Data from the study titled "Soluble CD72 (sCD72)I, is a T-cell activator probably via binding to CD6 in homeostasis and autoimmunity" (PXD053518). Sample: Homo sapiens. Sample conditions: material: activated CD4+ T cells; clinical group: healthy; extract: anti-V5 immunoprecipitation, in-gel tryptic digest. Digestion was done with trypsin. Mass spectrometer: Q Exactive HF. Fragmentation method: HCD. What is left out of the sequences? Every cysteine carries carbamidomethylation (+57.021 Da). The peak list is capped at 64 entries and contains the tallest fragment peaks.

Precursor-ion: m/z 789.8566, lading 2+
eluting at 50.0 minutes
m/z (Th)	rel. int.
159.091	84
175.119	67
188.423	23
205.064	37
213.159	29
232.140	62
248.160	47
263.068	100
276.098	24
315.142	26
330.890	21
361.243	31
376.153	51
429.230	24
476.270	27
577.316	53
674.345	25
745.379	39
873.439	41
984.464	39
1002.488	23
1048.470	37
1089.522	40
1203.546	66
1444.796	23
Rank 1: M[Oxidation]DLNSEQAEQLER
Confidence in the match: 0.99
Mods: oxidation on M1
Monoisotopic mass: 1577.6992 Da
Precursor error: -0.3 ppm
Matched intensity: 47%
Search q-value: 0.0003
Order taken from the database: M1-D2, E9-E12
What each peak is: 175.119 [y1] | 674.345 [y5] | 745.379 [y6] | 873.439 [y7] | 1002.488 [y8] | 1089.522 [y9] | 1203.546 [y10] | 263.068 [b2] | 376.153 [b3] | 984.464 [y8-H2O]